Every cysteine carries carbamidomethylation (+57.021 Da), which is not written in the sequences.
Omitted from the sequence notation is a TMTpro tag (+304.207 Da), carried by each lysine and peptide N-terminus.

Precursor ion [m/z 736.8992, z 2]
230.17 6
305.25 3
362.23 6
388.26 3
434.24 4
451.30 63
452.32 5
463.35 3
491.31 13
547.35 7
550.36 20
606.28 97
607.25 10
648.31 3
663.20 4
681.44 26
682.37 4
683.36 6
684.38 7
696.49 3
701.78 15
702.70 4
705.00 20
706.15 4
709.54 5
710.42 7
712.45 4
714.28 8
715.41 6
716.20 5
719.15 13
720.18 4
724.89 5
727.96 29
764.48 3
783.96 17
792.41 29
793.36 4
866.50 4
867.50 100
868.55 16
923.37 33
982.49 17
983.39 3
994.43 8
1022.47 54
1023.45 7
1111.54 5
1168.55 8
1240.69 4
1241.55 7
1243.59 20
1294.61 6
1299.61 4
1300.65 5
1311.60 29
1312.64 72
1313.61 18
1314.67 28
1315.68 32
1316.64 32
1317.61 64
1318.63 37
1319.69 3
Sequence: GEDGEMVK
Probability: 0.99
Competing matches: nothing close
PTMs: only the fixed ones; Elemental formula: C50[13C]14H107N11[15N]4O21S; Precursor mass error: +0.0 ppm; Share of listed intensity explained: 51%; Cleavages seen: 7 of 7; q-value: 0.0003; From protein: Caspase-14 (CASP14, P31944); Residues: 97-104; Species: Homo sapiens; Stretches of unproven order: none
Ions assigned: b1 = 362.23, y1 = 451.30, y1+i = 452.32, a2 = 463.35, b2 = 491.31, y2 = 550.36, b3 = 606.28, b3+i = 607.25, b4 = 663.20, y3 = 681.44, y3+i = 682.37, precursor-18^2 = 727.96, b5 or y4-18 = 792.41, y5 = 867.50, y5+i = 868.55, b6 = 923.37, y6 = 982.49, y6+i = 983.39, a7 = 994.43, b7 = 1022.47, b7+i = 1023.45, y7 = 1111.54

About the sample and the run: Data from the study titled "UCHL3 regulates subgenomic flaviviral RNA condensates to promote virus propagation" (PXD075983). Source species: Homo sapiens. Proteolysis: trypsin. The measurements used Q Exactive HF as the mass spectrometer and CID for fragmentation. Expect fragment mass errors of up to 0.5 m/z.